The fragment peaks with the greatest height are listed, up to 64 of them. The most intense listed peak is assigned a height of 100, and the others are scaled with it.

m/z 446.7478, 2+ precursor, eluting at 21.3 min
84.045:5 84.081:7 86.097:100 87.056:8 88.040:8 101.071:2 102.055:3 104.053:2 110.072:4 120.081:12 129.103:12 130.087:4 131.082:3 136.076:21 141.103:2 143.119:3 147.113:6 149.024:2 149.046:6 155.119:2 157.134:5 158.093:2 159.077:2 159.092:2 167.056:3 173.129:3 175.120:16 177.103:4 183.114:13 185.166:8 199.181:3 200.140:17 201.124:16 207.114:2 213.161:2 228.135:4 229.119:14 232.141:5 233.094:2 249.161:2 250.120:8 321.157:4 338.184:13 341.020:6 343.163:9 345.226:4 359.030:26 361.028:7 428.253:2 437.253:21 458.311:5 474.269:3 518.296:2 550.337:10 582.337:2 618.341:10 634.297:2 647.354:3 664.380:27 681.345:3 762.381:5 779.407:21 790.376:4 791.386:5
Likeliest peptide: LDNLVYR (confidence 75%); LDNIVYR (confidence 20%)
Matched peaks, assuming the first:
84.045 5 n/a
84.081 7 n/a
86.097 100 imm. L/I
87.056 8 imm. N
88.040 8 imm. D
101.071 2 n/a
102.055 3 n/a
104.053 2 n/a
110.072 4 n/a
120.081 12 n/a
129.103 12 n/a
130.087 4 n/a
131.082 3 n/a
136.076 21 imm. Y
141.103 2 n/a
143.119 3 n/a
147.113 6 n/a
149.024 2 n/a
149.046 6 n/a
155.119 2 n/a
157.134 5 n/a
158.093 2 y1-17
159.077 2 n/a
159.092 2 n/a
167.056 3 n/a
173.129 3 n/a
175.120 16 y1
177.103 4 n/a
183.114 13 n/a
185.166 8 int. LV-28
199.181 3 n/a
200.140 17 int. NL-28
201.124 16 a2
207.114 2 n/a
213.161 2 int. LV
228.135 4 int. NL
229.119 14 b2
232.141 5 n/a
233.094 2 n/a
249.161 2 n/a
250.120 8 n/a
321.157 4 y2-17
338.184 13 y2
341.020 6 n/a
343.163 9 b3
345.226 4 n/a
359.030 26 n/a
361.028 7 n/a
428.253 2 n/a
437.253 21 y3
458.311 5 n/a
474.269 3 n/a
518.296 2 n/a
550.337 10 y4
582.337 2 n/a
618.341 10 n/a
634.297 2 n/a
647.354 3 y5-17
664.380 27 y5
681.345 3 n/a
762.381 5 y6-17
779.407 21 y6
790.376 4 n/a
791.386 5 n/a

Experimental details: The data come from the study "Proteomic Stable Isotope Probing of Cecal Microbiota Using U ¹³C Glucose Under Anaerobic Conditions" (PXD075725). Sample conditions: organism: mouse cecal microbiota; treatment: 100% U-13C glucose labelling; medium: deoxygenated M9 medium with 0.3 g/L sodium thioglycolate; setting: anaerobic incubation. Peptides were generated by digestion with trypsin. Spectra were acquired by HCD fragmentation; the instrument was Orbitrap Fusion Lumos.